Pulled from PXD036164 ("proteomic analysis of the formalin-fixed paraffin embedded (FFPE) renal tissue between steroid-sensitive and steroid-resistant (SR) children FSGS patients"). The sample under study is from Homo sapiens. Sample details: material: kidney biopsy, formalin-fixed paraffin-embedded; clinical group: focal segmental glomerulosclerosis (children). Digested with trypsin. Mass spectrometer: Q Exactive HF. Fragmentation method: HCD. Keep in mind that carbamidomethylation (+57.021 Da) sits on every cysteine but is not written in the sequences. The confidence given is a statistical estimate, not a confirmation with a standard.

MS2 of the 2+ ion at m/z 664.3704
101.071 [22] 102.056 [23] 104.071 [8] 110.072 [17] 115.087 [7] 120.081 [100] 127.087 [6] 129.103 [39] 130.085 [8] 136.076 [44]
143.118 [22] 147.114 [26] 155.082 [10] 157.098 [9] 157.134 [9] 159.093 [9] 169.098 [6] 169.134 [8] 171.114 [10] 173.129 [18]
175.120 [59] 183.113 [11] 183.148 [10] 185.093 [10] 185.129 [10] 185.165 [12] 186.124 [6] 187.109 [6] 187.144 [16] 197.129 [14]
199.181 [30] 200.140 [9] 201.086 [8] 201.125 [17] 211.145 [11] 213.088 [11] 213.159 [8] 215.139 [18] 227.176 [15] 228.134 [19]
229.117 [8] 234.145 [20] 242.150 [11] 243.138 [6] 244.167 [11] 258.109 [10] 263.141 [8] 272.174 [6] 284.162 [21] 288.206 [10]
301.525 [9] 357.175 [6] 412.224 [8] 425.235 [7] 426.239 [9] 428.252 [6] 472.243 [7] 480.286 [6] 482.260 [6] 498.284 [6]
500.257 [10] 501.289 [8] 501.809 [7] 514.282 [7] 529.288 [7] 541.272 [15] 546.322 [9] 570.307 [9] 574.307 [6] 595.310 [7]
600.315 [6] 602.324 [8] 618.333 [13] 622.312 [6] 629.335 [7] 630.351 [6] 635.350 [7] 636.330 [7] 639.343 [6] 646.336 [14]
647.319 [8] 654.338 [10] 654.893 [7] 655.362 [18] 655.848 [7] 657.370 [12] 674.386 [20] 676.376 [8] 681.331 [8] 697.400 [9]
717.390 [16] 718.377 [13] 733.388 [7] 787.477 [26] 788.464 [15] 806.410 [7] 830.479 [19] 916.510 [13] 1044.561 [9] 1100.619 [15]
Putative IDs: {"[Formyl]-GVVQELQQAISK": "85%"}
Mods: formylation on the N-terminus | Chemical formula: C57H98N16O20 | Precursor error: +9.0 ppm | Bond coverage: 8 of 11 | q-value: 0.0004 | From protein: Elongation factor 1-delta (EEF1D, P29692) | Organism: Homo sapiens | Measured neutral mass: 1326.726 Da | Residues whose order the peaks leave open: G1-V2, Q8-I10
Peak annotations: 101.071 imm(Q), 102.056 imm(E), 129.103 y1-H2O, 130.085 y1-NH3, 147.114 y1, 157.098 a2, 185.093 b2, 234.145 y2, 284.162 b3, 412.224 b4, 514.282 y9-NH3²⁺, 529.288 y5-NH3, 541.272 b5, 546.322 y5, 636.330 b6-H2O, 654.338 b6, 655.362 precursor-H2O²⁺, 655.848 precursor-NH3²⁺, 674.386 y6, 787.477 y7, 916.510 y8, 1044.561 y9